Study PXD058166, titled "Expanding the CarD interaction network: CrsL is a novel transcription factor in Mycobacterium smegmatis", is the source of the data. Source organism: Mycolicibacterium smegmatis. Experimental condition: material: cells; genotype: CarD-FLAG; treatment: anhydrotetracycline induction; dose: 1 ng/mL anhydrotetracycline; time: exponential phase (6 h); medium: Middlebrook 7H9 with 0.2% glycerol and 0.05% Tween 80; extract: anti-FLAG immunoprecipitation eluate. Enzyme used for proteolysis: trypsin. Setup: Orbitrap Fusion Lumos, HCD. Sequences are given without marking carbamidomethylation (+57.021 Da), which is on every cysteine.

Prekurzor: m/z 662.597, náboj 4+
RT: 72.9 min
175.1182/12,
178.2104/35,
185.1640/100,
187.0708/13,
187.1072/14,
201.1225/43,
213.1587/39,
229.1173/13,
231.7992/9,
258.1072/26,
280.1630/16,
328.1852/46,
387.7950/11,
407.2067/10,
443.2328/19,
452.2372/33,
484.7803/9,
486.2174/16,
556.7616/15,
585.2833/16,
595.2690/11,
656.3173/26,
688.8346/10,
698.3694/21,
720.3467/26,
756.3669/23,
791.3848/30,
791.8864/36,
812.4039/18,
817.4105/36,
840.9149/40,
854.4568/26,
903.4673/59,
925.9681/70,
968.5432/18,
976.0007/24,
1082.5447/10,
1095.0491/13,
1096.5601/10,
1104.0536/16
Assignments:
175.12: y1 +R
407.21: y3 +TM
903.47: y8
452.24: y8++
656.32: y12++
720.35: y13++ +Q
791.38: y15++ +AA
840.91: y16++ +V
925.97: y18++ +GI
1104.05: y22++
213.16: b2 +LV
328.19: b3 +D
698.37: b7
854.46: b9 +VG
443.23: y8-H2O++
1095.05: y22-H2O++
185.16: a2
187.07: int GE
201.12: int SI
229.12: int DI
258.11: int GEA
791.89: y15++ 13C
First choice: LVDIGEAVGIVAAQSIGEPGTQLTMR, carrying a sodium ion in place of a proton (+21.982 Da) at an undetermined site
Certainty: 90%
Protein match: DNA-directed RNA polymerase subunit beta' (rpoC, A0QS66); Position in protein: 987-1012; Observed mass: 2646.359 Da